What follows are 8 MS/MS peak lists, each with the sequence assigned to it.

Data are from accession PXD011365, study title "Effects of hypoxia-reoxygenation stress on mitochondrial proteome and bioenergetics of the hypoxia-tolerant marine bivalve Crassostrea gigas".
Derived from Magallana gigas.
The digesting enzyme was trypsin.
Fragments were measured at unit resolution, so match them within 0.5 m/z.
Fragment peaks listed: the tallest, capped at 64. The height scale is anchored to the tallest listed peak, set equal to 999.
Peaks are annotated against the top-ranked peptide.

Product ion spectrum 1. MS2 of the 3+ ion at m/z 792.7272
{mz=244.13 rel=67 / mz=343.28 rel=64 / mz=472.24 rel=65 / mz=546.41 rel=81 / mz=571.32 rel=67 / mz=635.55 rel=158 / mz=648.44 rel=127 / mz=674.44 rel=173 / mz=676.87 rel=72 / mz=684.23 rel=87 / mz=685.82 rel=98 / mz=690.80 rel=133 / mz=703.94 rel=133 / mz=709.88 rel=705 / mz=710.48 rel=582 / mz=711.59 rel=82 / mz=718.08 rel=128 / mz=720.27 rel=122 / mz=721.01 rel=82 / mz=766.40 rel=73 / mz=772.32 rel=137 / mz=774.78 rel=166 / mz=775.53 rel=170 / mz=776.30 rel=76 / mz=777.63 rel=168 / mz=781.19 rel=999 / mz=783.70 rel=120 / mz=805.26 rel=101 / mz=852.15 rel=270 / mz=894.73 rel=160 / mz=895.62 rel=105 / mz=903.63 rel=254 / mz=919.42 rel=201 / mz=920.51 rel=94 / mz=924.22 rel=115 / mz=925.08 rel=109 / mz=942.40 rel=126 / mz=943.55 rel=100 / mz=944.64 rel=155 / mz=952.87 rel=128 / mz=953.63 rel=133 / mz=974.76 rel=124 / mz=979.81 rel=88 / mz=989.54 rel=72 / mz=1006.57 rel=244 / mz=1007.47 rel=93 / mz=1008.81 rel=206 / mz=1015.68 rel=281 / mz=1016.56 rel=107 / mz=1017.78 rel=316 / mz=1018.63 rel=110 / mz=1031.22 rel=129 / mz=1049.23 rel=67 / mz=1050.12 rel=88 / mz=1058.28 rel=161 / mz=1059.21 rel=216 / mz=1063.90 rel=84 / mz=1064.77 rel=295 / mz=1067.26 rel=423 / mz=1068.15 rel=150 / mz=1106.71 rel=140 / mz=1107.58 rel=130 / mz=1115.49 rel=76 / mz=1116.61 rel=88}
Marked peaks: 244.13 -> b2; 343.28 -> b3; 472.24 -> b4; 546.41 -> y5; 571.32 -> b5; 635.55 -> b11++; 674.44 -> y6; 676.87 -> b12-H2O++; 685.82 -> b12++; 718.08 -> y13++; 774.78 -> y14++; 777.63 -> b14-H2O++; 805.26 -> y7; 852.15 -> b15++; 903.63 -> y16++; 919.42 -> y8; 920.51 -> y8 M+1; 942.40 -> b8; 989.54 -> y9-NH3; 1006.57 -> y9; 1007.47 -> y9 M+1; 1015.68 -> b18++; 1017.78 -> y18++; 1059.21 -> b19++; 1067.26 -> y19++; 1106.71 -> b20-H2O++; 1115.49 -> b20++
Peptide: DQVEVEELKQATSNMQQASLK
ID confidence: very high, 99%
Calculated monoisotopic mass: 2375.1639 Da
Precursor mass error: -1.7 ppm
Bonds covered: 15 of 20

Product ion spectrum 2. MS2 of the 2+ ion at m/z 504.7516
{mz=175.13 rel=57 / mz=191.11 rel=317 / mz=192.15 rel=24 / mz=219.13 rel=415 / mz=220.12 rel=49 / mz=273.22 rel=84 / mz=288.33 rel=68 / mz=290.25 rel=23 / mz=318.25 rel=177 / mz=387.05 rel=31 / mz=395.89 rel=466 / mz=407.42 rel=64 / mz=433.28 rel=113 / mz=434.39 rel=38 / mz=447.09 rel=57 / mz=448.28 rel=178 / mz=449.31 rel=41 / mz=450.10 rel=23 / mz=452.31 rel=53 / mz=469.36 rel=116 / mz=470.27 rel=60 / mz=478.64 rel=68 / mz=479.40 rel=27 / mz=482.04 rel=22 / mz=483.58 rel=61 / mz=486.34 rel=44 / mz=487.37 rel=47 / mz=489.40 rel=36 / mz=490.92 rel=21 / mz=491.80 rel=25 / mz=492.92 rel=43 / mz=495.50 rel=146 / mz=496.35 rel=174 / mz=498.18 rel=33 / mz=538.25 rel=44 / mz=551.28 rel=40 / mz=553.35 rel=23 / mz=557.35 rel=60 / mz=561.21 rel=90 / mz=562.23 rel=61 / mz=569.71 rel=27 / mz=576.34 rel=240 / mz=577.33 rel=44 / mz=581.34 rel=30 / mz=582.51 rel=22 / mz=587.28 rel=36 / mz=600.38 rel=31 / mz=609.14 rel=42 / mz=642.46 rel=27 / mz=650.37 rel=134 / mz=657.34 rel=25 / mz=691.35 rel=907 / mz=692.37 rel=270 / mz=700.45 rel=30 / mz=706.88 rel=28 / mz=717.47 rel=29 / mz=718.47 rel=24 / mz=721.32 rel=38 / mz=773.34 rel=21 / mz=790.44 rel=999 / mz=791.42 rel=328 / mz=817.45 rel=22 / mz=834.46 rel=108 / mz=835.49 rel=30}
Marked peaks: 175.13 -> y1; 191.11 -> a2; 219.13 -> b2; 288.33 -> y2; 290.25 -> a3; 318.25 -> b3; 395.89 -> y6++; 433.28 -> b4; 434.39 -> b4 M+1; 448.28 -> y3; 449.31 -> y3 M+1; 469.36 -> y7++; 561.21 -> b5; 576.34 -> y4; 577.33 -> y4 M+1; 691.35 -> y5; 692.37 -> y5 M+1; 721.32 -> b6; 790.44 -> y6; 791.42 -> y6 M+1; 817.45 -> b7-NH3; 834.46 -> b7; 835.49 -> b7 M+1
Peptide: AFVDQC[Carbamidomethyl]LR
ID confidence: very high, 99%
Calculated monoisotopic mass: 1007.4859 Da
Precursor mass error: +2.8 ppm
Bonds covered: 7 of 7

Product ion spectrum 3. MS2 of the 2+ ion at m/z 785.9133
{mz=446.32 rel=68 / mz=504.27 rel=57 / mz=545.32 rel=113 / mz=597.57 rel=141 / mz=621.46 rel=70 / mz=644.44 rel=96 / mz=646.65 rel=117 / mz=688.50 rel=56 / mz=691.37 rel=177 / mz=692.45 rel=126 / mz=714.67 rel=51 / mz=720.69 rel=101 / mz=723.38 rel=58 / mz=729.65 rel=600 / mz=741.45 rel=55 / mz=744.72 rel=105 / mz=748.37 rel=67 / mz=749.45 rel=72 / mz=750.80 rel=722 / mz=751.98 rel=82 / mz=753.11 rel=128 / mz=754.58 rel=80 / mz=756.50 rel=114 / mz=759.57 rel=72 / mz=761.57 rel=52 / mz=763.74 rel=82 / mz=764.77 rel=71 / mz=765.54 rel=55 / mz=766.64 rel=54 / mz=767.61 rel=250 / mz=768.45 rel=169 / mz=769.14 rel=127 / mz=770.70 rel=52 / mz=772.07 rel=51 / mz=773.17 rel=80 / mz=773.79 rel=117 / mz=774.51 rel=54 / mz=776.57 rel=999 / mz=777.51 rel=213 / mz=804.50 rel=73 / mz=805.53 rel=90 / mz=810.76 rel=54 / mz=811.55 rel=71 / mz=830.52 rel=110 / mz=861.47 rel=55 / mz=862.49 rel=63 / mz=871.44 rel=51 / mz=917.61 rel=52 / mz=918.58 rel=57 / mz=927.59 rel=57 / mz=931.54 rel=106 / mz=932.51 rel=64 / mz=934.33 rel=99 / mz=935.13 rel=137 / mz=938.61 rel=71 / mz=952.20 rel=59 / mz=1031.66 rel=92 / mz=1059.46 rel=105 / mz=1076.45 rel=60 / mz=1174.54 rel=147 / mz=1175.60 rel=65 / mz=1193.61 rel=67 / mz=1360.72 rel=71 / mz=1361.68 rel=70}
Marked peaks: 446.32 -> y5; 545.32 -> y6; 644.44 -> y7; 723.38 -> b7-H2O; 729.65 -> y14++; 741.45 -> b7; 776.57 -> p-H2O++; 830.52 -> y8; 927.59 -> b8; 931.54 -> y9; 932.51 -> y9 M+1; 1059.46 -> y10; 1174.54 -> y11; 1175.60 -> y11 M+1; 1360.72 -> y13; 1361.68 -> y13 M+1
Peptide: IPSVDQTWVVNGAGK
ID confidence: very high, 99%
Calculated monoisotopic mass: 1569.8151 Da
Precursor mass error: -1.9 ppm
Bonds covered: 9 of 14

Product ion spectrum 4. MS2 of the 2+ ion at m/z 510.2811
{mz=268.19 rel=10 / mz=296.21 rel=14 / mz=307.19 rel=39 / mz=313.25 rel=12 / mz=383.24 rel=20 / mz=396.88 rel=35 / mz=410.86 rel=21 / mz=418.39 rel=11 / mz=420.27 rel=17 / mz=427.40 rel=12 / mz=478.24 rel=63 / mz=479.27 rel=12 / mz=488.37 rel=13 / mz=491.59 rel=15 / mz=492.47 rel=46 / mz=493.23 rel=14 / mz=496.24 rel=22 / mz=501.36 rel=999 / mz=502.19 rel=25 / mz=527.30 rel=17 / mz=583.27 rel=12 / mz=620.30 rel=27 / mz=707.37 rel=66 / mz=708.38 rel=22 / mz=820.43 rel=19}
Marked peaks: 307.19 -> y2; 410.86 -> y7++; 420.27 -> y3; 496.24 -> b5-NH3; 501.36 -> p-H2O++; 620.30 -> y5; 707.37 -> y6; 708.38 -> y6 M+1
Peptide: QAISLSLC[Carbamidomethyl]K
ID confidence: very high, 99%
Calculated monoisotopic mass: 1018.5481 Da
Precursor mass error: -0.5 ppm
Bonds covered: 5 of 8

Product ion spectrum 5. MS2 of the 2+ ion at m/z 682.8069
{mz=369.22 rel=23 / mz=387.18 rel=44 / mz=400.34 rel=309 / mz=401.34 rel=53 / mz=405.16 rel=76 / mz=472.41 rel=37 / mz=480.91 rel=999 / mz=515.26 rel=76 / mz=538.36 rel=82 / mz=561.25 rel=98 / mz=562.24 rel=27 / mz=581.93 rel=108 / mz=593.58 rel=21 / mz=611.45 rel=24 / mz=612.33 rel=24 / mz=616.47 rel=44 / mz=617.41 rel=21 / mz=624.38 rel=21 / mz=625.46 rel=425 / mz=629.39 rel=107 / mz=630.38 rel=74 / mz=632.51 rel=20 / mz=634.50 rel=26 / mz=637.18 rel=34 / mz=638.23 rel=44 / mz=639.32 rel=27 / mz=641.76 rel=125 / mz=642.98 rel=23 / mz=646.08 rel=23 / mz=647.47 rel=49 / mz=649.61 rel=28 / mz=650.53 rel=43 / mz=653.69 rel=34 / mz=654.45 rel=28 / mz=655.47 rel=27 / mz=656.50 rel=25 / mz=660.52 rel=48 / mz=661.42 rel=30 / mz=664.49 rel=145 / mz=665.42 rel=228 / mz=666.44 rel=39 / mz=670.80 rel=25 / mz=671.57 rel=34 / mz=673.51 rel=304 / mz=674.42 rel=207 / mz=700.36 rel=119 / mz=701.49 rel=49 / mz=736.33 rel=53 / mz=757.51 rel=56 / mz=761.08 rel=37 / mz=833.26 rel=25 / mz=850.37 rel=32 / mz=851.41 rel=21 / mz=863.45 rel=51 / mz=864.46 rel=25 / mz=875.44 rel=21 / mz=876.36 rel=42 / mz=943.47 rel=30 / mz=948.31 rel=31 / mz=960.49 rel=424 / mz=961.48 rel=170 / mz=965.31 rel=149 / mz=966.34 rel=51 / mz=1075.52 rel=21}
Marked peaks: 387.18 -> b4-H2O; 400.34 -> y3; 401.34 -> y3 M+1; 405.16 -> b4; 480.91 -> y8++; 515.26 -> y4; 538.36 -> y9++; 581.93 -> y10++; 611.45 -> y5-H2O; 625.46 -> y11++; 629.39 -> y5; 665.42 -> b6; 666.44 -> b6 M+1; 673.51 -> p-H2O++; 700.36 -> y6; 701.49 -> y6 M+1; 736.33 -> b7; 833.26 -> b8-NH3; 850.37 -> b8; 851.41 -> b8 M+1; 863.45 -> y7; 864.46 -> y7 M+1; 943.47 -> y8-NH3; 948.31 -> b9-NH3; 960.49 -> y8; 961.48 -> y8 M+1; 965.31 -> b9; 966.34 -> b9 M+1; 1075.52 -> y9
Peptide: DSSDPYANDPKR
ID confidence: very high, 99%
Calculated monoisotopic mass: 1363.6004 Da
Precursor mass error: -0.9 ppm
Bonds covered: 9 of 11

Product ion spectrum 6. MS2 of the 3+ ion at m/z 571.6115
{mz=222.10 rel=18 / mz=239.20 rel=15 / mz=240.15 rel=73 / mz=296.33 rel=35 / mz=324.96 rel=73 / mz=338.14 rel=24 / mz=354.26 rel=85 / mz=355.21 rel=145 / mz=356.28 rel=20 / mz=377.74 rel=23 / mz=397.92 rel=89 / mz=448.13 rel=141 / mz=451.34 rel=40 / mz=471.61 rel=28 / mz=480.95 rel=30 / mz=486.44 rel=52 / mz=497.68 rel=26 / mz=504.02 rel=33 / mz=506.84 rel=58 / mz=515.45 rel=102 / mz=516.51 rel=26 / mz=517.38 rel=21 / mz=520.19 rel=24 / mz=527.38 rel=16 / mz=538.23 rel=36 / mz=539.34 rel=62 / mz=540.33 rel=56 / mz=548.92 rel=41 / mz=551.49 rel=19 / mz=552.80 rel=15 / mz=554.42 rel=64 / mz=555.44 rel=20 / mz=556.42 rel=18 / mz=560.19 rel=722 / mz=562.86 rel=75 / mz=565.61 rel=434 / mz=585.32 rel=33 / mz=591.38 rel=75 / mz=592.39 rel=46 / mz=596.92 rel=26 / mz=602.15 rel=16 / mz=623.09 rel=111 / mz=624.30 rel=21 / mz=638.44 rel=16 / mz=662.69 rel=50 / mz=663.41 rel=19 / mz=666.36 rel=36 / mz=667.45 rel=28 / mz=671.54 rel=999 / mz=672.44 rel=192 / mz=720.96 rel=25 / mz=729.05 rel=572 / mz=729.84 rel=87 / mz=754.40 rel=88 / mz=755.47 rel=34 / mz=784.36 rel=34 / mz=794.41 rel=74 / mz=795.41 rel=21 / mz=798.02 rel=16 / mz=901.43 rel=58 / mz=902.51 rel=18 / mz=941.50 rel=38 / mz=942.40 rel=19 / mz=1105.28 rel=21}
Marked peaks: 240.15 -> b2-NH3; 354.26 -> b3-H2O; 355.21 -> b3-NH3; 356.28 -> b3-NH3 M+1; 377.74 -> y6++; 397.92 -> b7-H2O++; 448.13 -> y11+++; 515.45 -> y8++; 538.23 -> b5-H2O; 565.61 -> p-H2O+++; 591.38 -> y5; 623.09 -> y10++; 666.36 -> b6-H2O; 671.54 -> y11++; 729.05 -> y12++; 754.40 -> y6; 755.47 -> y6 M+1; 901.43 -> y7; 902.51 -> y7 M+1
Peptide: QQDPSQQFYSTQKK
ID confidence: very high, 99%
Calculated monoisotopic mass: 1711.8166 Da
Precursor mass error: -2.3 ppm
Bonds covered: 7 of 13

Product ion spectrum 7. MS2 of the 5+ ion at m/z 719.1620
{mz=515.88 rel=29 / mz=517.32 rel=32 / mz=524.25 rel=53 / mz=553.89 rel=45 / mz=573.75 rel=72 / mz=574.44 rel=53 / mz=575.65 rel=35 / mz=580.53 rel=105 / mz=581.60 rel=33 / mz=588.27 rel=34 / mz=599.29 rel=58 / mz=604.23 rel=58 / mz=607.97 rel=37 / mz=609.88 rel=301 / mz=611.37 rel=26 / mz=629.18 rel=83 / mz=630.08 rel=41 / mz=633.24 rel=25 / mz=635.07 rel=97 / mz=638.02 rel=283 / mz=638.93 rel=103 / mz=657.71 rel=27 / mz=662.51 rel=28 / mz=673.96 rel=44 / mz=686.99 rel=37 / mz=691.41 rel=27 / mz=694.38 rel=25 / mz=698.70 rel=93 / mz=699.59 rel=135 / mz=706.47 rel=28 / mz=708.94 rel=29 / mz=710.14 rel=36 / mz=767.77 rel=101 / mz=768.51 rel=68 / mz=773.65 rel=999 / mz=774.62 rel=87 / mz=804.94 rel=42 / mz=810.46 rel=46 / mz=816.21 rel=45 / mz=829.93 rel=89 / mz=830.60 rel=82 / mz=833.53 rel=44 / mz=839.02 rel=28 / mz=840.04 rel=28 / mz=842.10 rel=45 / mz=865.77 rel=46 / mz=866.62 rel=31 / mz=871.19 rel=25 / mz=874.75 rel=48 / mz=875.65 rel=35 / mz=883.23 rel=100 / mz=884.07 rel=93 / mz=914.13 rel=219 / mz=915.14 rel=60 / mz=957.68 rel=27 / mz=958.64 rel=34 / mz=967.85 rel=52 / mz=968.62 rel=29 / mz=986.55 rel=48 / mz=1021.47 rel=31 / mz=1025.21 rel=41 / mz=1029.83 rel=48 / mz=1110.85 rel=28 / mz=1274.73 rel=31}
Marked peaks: 609.88 -> y16+++; 635.07 -> y11++; 638.02 -> b11++; 699.59 -> y12++; 773.65 -> y21+++; 829.93 -> y14++; 883.23 -> b16++; 914.13 -> y16++; 957.68 -> y17++; 1274.73 -> b11
Peptide: LDPHQWGVNVQPYSGSPANFEAFTALLKPHDR
ID confidence: high, 90%
Calculated monoisotopic mass: 3590.7695 Da
Precursor mass error: +1.1 ppm
Bonds covered: 6 of 31

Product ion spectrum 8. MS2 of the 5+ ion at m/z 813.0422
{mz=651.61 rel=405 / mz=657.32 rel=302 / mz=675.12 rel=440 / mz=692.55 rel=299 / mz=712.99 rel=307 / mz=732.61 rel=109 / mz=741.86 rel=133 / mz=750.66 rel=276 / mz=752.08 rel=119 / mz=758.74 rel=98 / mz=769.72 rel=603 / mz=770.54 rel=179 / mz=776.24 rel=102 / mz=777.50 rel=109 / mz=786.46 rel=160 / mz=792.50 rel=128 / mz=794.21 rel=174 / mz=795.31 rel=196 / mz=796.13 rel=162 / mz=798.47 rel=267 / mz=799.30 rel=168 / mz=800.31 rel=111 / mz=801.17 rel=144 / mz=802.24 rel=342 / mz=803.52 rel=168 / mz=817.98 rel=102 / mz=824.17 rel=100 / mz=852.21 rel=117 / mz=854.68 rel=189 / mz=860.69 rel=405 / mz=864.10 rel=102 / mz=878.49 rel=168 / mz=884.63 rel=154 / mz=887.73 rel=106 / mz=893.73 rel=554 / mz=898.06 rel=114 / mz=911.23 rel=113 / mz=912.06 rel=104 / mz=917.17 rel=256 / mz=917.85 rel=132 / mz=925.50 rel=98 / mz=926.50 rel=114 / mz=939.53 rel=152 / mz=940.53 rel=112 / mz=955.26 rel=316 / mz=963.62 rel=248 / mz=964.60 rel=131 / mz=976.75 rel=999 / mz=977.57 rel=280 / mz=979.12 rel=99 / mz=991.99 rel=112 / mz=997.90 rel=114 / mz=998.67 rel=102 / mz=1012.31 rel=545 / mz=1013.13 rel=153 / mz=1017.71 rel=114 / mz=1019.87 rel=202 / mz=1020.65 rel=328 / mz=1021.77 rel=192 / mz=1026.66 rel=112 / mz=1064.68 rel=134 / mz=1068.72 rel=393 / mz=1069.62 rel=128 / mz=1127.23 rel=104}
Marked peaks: 657.32 -> b6; 675.12 -> y6 or y19+++; 712.99 -> y20+++; 769.72 -> y22+++; 860.69 -> y25+++; 893.73 -> y26+++; 963.62 -> b19++; 976.75 -> y18++; 1012.31 -> y19++; 1068.72 -> y20++
Peptide: NTTQLVLTQAEIAVEGSGLLAPQTIDISSPIKPGDEVKK
ID confidence: high, 90%
Calculated monoisotopic mass: 4060.1944 Da
Precursor mass error: -4.9 ppm
Bonds covered: 7 of 38